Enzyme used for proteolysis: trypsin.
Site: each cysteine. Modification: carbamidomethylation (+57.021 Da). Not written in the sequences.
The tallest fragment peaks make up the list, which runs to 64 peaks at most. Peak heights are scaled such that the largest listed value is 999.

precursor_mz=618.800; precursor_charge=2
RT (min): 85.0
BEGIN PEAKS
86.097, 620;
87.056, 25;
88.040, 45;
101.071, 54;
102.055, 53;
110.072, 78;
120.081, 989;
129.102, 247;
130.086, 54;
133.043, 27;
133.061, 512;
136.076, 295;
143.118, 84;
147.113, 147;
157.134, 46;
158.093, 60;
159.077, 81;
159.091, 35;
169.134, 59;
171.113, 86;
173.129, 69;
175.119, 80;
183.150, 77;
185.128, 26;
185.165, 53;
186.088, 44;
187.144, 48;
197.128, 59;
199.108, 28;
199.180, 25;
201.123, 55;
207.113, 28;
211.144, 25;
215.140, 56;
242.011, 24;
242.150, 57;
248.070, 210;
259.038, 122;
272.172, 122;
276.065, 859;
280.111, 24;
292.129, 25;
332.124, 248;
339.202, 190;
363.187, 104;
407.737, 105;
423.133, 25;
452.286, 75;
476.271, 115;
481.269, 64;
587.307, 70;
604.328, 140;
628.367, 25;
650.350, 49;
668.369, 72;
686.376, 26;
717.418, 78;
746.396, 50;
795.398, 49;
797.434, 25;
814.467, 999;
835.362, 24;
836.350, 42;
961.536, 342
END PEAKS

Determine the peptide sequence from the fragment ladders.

In neutral form, the 2+ precursor at m/z 618.800 has a mass of 1235.585 Da.

y ladder, starting at 19.018 for water plus a proton, read from the C-terminus:
y1 147.113: +128.095 = K
y3 363.187: +216.074 = a gap that fits D + T, or E + S (order open)
y4 476.271: +113.084 = L/I
y5 604.328: +128.057 = Q
y6 717.418: +113.090 = L/I
y7 814.467: +97.049 = P
y8 961.536: +147.069 = F
What remains between the final y ion and the whole peptide (MH+)? 275.06 = a gap that fits C(+57.02) + D (order open)

The b ions, taken from the N-terminus, build up from a proton (1.007):
b2 276.065: +275.058 = a gap that fits C(+57.02) + D (order open)
b3 423.133: +147.068 = F

That gives (275.058 Da)FPLQL(216.074 Da)K; these steps do not settle the rest. Read L as L or I.

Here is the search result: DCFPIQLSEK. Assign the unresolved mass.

DC[Carbamidomethyl] weighs 275.058, for the gap of 275.058.
SE weighs 216.075, for the gap of 216.074.
Its calculated mass is 1235.586 Da, and the precursor gives 1235.585.

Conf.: firm
Peak assignments:
ion	m/z
Imm-L/I	86.10
a1	88.04
Imm-Q	101.07
Imm-E	102.06
Imm-F	120.08
y1-H2O	129.10
y1-NH3	130.09
Imm-C(cam)	133.04
y1	147.11
int LS-CO	173.13
int PI-CO	183.15
int LS	201.12
int PI	211.14
int IQ	242.15
a2	248.07
b2	276.07
int PIQ	339.20
y3	363.19
y7++	407.74
b3	423.13
int PIQL	452.29
y4	476.27
y8++	481.27
y5-NH3	587.31
y5	604.33
y6	717.42
y7-NH3	797.43
y7	814.47
y8	961.54